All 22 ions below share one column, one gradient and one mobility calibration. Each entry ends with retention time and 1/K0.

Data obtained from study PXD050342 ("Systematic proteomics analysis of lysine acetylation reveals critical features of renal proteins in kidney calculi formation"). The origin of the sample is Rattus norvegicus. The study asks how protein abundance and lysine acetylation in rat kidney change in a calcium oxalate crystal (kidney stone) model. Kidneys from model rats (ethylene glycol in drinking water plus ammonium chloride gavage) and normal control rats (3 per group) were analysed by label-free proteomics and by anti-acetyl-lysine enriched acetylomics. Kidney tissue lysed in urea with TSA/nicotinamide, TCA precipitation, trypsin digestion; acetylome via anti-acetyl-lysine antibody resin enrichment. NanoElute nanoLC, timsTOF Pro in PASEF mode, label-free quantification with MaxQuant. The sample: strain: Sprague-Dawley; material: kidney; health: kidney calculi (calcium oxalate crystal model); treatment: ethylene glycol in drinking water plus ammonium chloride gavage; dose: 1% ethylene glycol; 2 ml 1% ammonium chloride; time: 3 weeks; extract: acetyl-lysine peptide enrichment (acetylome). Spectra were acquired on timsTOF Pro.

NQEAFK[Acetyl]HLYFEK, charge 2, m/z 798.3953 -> 1/K0 1.076, RT 32.2 min
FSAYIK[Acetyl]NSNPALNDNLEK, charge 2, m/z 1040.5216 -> 1/K0 1.220, RT 35.9 min
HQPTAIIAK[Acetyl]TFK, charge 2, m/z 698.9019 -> 1/K0 1.028, RT 28.7 min
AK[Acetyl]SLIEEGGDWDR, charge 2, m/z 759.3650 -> 1/K0 1.035, RT 33.4 min
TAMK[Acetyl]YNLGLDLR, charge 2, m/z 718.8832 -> 1/K0 1.025, RT 44.2 min
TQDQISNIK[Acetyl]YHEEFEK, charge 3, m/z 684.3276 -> 1/K0 0.947, RT 26.8 min
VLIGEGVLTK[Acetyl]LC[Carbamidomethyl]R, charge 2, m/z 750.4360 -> 1/K0 1.051, RT 50.8 min
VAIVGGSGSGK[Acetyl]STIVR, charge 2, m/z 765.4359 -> 1/K0 1.054, RT 27.1 min
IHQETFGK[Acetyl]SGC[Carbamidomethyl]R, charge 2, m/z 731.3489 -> 1/K0 1.014, RT 10.6 min
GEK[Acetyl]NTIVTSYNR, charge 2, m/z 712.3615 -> 1/K0 0.993, RT 19.7 min
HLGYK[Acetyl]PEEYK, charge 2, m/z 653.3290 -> 1/K0 0.990, RT 16.1 min
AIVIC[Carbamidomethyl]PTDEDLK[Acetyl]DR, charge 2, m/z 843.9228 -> 1/K0 1.093, RT 34.5 min
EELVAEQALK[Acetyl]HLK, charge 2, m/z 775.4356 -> 1/K0 1.129, RT 34.6 min
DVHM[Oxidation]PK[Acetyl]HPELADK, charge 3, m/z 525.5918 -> 1/K0 0.844, RT 10.4 min
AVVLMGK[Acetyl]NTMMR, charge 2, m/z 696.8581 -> 1/K0 1.006, RT 36.9 min
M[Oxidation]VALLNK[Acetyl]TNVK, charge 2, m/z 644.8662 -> 1/K0 0.968, RT 29.5 min
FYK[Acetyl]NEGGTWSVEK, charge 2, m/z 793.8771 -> 1/K0 1.042, RT 28.2 min
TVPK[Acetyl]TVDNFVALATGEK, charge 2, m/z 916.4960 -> 1/K0 1.175, RT 51.2 min
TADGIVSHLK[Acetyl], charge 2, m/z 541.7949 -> 1/K0 0.895, RT 28.5 min
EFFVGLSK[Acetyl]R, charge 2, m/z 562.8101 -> 1/K0 0.908, RT 40.5 min
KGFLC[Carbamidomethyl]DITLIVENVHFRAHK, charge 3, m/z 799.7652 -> 1/K0 1.034, RT 50.8 min
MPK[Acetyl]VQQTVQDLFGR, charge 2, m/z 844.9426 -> 1/K0 1.096, RT 50.4 min